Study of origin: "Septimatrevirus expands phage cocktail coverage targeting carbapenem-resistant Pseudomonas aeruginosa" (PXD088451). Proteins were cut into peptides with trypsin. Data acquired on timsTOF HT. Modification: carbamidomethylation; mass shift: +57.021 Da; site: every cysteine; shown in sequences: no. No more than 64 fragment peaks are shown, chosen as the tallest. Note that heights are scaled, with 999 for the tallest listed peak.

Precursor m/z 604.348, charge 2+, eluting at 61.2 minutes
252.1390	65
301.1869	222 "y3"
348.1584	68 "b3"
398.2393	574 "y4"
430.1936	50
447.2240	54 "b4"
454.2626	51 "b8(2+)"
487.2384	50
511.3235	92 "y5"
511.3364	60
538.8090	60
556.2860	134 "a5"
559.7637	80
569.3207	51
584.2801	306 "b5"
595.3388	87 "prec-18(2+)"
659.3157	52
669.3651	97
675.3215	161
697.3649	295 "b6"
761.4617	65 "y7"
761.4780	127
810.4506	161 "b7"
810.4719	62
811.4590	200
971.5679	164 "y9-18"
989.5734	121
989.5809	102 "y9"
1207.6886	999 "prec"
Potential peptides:
* AFEVHILPPGK: high, 99%
Elemental formula: C58H90N14O14 | Calculated monoisotopic mass: 1206.6761 Da | Explained intensity: 73% | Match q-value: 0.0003 | Precursor neutral mass: 1206.681 Da | Order not fixed by the main ion series: A1-F2, P9-K11